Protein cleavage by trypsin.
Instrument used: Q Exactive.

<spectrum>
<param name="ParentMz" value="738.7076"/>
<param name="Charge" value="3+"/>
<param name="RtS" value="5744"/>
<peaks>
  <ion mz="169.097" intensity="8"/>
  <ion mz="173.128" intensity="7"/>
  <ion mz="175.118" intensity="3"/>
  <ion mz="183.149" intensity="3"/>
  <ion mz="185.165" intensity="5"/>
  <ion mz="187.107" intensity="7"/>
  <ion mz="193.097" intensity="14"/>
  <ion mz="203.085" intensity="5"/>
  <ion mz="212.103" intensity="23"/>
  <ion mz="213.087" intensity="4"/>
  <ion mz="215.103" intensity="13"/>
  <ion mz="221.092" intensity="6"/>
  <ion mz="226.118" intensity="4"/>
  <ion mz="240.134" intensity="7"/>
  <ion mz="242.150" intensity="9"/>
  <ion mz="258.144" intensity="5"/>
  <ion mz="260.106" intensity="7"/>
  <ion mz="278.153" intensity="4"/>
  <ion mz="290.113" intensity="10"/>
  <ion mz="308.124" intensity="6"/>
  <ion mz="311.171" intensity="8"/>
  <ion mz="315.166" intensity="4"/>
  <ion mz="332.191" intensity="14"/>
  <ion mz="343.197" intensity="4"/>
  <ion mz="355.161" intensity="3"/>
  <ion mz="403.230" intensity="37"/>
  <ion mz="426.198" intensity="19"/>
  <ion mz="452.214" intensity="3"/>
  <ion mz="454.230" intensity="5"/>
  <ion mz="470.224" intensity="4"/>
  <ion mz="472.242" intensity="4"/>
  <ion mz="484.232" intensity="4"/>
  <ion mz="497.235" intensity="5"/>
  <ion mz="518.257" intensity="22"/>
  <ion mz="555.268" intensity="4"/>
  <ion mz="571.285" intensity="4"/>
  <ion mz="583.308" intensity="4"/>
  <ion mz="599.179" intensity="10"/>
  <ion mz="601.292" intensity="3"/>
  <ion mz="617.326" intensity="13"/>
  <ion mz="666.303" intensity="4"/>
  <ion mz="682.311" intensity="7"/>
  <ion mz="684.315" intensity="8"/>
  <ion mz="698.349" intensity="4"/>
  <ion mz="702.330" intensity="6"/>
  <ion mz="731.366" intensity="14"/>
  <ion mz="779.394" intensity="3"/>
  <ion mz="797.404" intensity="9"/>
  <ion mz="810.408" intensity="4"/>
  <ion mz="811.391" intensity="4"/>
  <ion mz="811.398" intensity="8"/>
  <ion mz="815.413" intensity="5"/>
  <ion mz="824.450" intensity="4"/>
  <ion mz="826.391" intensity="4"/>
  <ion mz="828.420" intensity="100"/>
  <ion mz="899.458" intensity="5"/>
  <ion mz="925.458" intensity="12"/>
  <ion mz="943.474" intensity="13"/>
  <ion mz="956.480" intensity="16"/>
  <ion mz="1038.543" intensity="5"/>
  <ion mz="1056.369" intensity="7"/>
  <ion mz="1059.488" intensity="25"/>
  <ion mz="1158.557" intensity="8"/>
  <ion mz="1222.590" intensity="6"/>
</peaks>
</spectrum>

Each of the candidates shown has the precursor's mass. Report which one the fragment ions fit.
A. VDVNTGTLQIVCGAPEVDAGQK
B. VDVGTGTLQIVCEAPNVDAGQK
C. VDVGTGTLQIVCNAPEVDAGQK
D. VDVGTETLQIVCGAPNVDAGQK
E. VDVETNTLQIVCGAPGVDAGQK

D fits best.

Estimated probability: 99%
Peak annotations:
- 332.191: y3 +GQK
- 403.230: y4 +A
- 518.257: y5 +D
- 617.326: y6 +V
- 731.366: y7 +N
- 828.420: y8 +P
- 899.458: y9 +A
- 956.480: y10 +G
- 1059.488: y11 +C
- 1158.557: y12 +V
- 215.103: b2 +VD
- 472.242: b5 +VGT
- 702.330: b7 +ET
- 815.413: b8 +L
- 943.474: b9 +Q
- 258.144: y2-NH3
- 315.166: y3-NH3
- 810.408: y8-H2O
- 811.391: y8-NH3
- 454.230: b5-H2O
- 684.315: b7-H2O
- 797.404: b8-H2O
- 925.458: b9-H2O
- 1038.543: b10-H2O
- 187.107: a2
- 169.097: int. AP
- 203.085: int. VC
- 212.103: int. PN
- 226.118: int. GAP
- 242.150: int. LQ
- 260.106: int. VCG
- 311.171: int. PNV
- 343.197: int. TLQ
- 426.198: int. PNVD
- 497.235: int. PNVDA